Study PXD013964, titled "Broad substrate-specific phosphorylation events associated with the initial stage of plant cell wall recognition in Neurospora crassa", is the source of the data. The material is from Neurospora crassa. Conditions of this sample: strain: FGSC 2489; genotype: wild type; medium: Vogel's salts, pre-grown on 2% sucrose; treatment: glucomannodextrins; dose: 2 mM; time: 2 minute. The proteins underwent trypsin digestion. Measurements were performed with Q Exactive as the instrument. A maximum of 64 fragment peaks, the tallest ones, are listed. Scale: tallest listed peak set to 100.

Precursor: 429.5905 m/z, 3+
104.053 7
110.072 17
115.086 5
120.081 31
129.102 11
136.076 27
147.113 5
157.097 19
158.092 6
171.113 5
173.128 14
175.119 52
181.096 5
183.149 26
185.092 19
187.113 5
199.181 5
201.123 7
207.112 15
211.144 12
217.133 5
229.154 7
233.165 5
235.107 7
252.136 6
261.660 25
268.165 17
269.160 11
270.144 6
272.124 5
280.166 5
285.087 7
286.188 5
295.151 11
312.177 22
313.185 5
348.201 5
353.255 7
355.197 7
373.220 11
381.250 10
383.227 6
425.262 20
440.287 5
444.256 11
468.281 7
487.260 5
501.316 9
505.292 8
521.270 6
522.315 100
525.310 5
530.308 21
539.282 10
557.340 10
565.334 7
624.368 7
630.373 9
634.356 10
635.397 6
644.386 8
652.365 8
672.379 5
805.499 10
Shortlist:
1. SPSPLGLIPIHR 99%
Modified residues: none
Molecular formula: C59H99N17O15
Precursor error: -0.8 ppm
Matched intensity: 58%
Protein's organism: Neurospora crassa
Residues the ladder does not order: S1-P2, P4-L5
Labelled peaks: 110.072: H immonium, 157.097: a2+, 158.092: y1-NH3+, 171.113: internal LG, 175.119: y1+, 183.149: internal PL-CO, 185.092: b2+, 211.144: internal PL, 261.660: y4++, 268.165: internal PLG, 272.124: b3+, 295.151: y2-NH3+, 312.177: y2+, 348.201: internal PIH, 355.197: internal SPLG, 381.250: internal PLGL, 425.262: y3+, 505.292: y4-NH3+, 521.270: b6-H2O+, 522.315: y4+, 539.282: b6+, 565.334: internal PSPLGL, 624.368: a7+, 634.356: b7-H2O+, 635.397: y5+, 652.365: b7+, 805.499: y7+